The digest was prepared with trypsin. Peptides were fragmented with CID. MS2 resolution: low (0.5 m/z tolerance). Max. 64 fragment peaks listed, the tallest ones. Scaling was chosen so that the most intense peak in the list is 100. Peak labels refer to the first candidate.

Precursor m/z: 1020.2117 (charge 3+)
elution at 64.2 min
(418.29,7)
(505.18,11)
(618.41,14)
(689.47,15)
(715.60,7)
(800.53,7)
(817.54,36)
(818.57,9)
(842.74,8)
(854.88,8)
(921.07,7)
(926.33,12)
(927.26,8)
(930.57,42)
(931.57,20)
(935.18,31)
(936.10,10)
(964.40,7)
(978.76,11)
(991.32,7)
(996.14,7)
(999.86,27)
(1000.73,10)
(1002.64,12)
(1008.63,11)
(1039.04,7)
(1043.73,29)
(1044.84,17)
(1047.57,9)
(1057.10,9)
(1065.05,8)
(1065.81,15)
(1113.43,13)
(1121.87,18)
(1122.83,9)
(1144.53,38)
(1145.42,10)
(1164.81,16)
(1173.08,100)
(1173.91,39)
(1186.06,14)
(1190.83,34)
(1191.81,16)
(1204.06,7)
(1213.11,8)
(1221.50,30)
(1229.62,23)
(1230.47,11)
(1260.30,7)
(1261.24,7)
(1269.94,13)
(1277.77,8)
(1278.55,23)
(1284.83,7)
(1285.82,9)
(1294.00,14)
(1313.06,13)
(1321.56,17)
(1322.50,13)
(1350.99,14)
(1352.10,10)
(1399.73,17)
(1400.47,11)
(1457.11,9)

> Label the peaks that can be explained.
y22^2 at 1173.08, y9 at 930.57, y21^2 at 1144.53, y8 at 817.54, y11 at 1190.83, b18^2 at 935.18, b23^2 at 1221.50, y10 at 1043.73, y23^2 at 1229.62, y9 13C at 931.57, b21^2 at 1121.87, b27^2 at 1399.73, y10 13C at 1044.84, b25^2 at 1321.56, y11 13C at 1191.81, y7 at 689.47, y25^2 at 1350.99, y6 at 618.41, b22^2 at 1186.06, b19^2 at 1008.63, y8 13C at 818.57, b28^2 at 1457.11, b16^2 at 842.74, b20^2 at 1065.05, b24^2 at 1277.77, y8-NH3 at 800.53, b7 at 715.60, y19^2 at 1039.04, y4 at 418.29

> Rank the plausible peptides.
ASSLDQIGPITRTVEDNAFLLQAISGVDK (very high, 99%)

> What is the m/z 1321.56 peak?
m/z 1321.56 is due to b25^2, that is, the first 25 residues (ASSLDQIGPITRTVEDNAFLLQAIS), charge 2+.

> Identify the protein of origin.
Glutamyl-tRNA(Gln) amidotransferase subunit A (gatA, O06491), residues 207 to 235.

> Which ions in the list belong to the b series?
b7, b16, b18, b19, b20, b21, b22, b23, b24, b25, b27 and b28.